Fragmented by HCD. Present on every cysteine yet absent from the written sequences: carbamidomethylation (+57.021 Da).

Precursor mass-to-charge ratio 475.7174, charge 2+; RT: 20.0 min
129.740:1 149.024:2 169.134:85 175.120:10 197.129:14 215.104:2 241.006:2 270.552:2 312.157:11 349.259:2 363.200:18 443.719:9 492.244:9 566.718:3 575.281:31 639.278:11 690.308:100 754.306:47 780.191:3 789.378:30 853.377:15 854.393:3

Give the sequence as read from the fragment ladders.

The precursor, m/z 475.7174 with charge state 2+, has neutral mass 949.420 Da.

With water plus a proton (19.018) as the starting point, the y ladder from the C-terminus reads:
y1 175.120: +156.102 = R
y3 363.200: +188.080 = a gap consistent with G + M, or S + T
y4 492.244: +129.044 = E
y5 639.278: +147.034 = M(+15.99)
y6 754.306: +115.028 = D
y7 853.377: +99.071 = V
Step from the final y ion to the whole peptide (MH+): 97.05 = P

The b ions, taken from the N-terminus, build up from a proton (1.007):
b2 197.129: +196.122 = a gap consistent with P + V
b3 312.157: +115.028 = D

From these steps alone: PVDM(+15.99)E[188.080]R.

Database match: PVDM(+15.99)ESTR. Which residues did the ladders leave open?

ST accounts for the 188.080 gap (calc. 188.080).
The whole peptide comes to 949.417 Da, against 949.420 measured.

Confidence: 0.99
Marked peaks: 175.12 [y1], 363.20 [y3], 492.24 [y4], 639.28 [y5], 754.31 [y6], 853.38 [y7], 197.13 [b2], 312.16 [b3], 575.28 [y5-CH4SO], 690.31 [y6-CH4SO], 789.38 [y7-CH4SO], 169.13 [a2], 443.72 [p-CH4SO^2], 215.10 [int(VD)]